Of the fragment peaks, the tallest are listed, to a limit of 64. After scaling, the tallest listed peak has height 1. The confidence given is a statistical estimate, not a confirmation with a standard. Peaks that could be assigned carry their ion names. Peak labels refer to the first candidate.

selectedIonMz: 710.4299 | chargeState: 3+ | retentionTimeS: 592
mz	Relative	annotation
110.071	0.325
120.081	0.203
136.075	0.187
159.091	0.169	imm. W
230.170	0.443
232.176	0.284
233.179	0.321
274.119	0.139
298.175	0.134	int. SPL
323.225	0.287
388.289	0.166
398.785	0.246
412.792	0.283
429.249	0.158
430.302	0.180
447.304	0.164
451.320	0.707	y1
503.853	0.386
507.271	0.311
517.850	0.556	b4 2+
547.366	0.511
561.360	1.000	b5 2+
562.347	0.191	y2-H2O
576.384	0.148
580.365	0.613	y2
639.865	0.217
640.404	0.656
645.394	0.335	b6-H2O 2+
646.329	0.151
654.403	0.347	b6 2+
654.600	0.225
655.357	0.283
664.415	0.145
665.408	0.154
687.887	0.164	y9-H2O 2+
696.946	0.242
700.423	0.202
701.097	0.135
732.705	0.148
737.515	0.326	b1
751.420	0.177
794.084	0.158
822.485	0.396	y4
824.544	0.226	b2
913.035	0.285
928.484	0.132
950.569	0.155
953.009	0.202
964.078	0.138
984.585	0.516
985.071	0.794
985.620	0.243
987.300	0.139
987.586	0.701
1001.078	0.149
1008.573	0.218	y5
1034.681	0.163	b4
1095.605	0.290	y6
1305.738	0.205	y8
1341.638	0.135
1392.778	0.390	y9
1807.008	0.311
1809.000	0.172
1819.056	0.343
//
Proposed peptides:
#1 [TMTpro]-K[TMTpro]SPLSWIEEK[TMTpro]: 99%
Chemical formula: C80[13C]21H164N16[15N]6O26 | Precursor error: -1.6 ppm | Matched intensity: 35% | Backbone bonds with an ion: 7 of 9 | Neutral mass: 2128.268 Da | Stretches of unproven order: P3-L4, I7-E8

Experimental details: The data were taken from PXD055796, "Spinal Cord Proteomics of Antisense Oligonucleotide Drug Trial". The origin of the sample is Homo sapiens. Conditions of this sample: run type: fraction series; material: spinal cord tissue; extract: high-pH reversed-phase peptide fraction; fraction: 25. Protein cleavage by trypsin. Acquisition details: instrument Orbitrap Astral, fragmentation HCD.